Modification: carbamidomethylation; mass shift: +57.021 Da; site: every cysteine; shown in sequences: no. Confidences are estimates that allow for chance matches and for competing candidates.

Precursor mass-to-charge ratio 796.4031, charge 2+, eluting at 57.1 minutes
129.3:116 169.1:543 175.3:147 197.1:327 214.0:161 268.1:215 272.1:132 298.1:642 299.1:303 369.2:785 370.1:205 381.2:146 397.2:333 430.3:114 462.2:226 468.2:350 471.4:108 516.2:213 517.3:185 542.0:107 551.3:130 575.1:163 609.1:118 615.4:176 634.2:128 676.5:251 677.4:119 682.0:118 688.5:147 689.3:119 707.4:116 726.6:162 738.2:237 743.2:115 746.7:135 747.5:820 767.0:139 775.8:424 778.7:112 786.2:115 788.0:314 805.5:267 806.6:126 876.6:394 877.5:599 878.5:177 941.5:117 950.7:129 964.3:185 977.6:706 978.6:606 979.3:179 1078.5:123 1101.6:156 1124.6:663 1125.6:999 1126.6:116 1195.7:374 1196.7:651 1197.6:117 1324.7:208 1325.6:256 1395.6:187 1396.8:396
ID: VPAEAFTAETLGTER
Certainty: confident, 99%
PTMs: none; Chemical formula: C69H110N18O25; Explained intensity: 38%; Bond coverage: 11 of 14; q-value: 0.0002; Measured neutral mass: 1590.792 Da
Ion assignments:
129.3 116 none
169.1 543 a2+
175.3 147 y1+
197.1 327 b2+
214.0 161 none
268.1 215 b3+
272.1 132 none
298.1 642 none
299.1 303 none
369.2 785 a4+
370.1 205 none
381.2 146 none
397.2 333 b4+
430.3 114 none
462.2 226 y4+
468.2 350 b5+
471.4 108 none
516.2 213 none
517.3 185 none
542.0 107 none
551.3 130 none
575.1 163 y5+
609.1 118 none
615.4 176 b6+
634.2 128 none
676.5 251 y6+
677.4 119 y6+ 13C
682.0 118 none
688.5 147 none
689.3 119 none
707.4 116 none
726.6 162 none
738.2 237 none
743.2 115 none
746.7 135 none
747.5 820 none
767.0 139 none
775.8 424 none
778.7 112 none
786.2 115 none
788.0 314 none
805.5 267 y7+
806.6 126 y7+ 13C
876.6 394 y8+
877.5 599 none
878.5 177 none
941.5 117 none
950.7 129 none
964.3 185 none
977.6 706 y9+
978.6 606 none
979.3 179 none
1078.5 123 none
1101.6 156 none
1124.6 663 y10+
1125.6 999 none
1126.6 116 none
1195.7 374 y11+
1196.7 651 none
1197.6 117 none
1324.7 208 y12+
1325.6 256 none
1395.6 187 y13+
1396.8 396 none

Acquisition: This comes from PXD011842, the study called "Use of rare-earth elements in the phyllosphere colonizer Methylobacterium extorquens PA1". The sample comes from Methylorubrum extorquens PA1. Experimental condition: strain: PA1; material: bacterial cells. Proteins were cut into peptides with trypsin. Fragmentation: HCD; instrument: Orbitrap Fusion. Expect fragment mass errors of up to 0.5 m/z.